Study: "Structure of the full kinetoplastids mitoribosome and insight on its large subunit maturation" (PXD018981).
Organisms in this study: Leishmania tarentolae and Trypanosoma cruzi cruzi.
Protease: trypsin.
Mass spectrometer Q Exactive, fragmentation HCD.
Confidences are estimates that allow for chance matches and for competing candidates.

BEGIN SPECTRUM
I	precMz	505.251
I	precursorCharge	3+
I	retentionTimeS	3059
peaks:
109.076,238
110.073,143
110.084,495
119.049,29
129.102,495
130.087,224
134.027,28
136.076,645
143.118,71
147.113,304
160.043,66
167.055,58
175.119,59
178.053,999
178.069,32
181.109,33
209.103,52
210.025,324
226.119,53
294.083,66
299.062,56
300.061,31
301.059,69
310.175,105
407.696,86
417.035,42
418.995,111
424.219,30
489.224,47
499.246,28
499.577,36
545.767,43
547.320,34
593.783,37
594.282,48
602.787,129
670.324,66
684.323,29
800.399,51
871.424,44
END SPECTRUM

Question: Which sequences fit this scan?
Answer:
- QREREDYLNYK | 99%

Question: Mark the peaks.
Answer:
129.102	y1-H2O
130.087	y1-NH3
136.076	Imm-Y
147.113	y1
310.175	y2
407.696	b6²⁺
424.219	y3
489.224	b7²⁺
499.246	p-H2O³⁺
499.577	p-NH3³⁺
545.767	b8²⁺
593.783	b9-H2O²⁺
594.282	b9-NH3²⁺
602.787	b9²⁺
684.323	b10²⁺

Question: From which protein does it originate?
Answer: Uncharacterized protein (LtaPh_2809900, A0A640KKK0, Leishmania tarentolae), residues 159 to 169.

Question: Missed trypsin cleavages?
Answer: Count: 2. Location: after R2 and R4.

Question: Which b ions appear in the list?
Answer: b6, b7, b8, b9 and b10.

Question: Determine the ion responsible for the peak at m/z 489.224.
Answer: The signal at m/z 489.224 is annotated b7²⁺: the first 7 residues (QREREDY), charge 2+.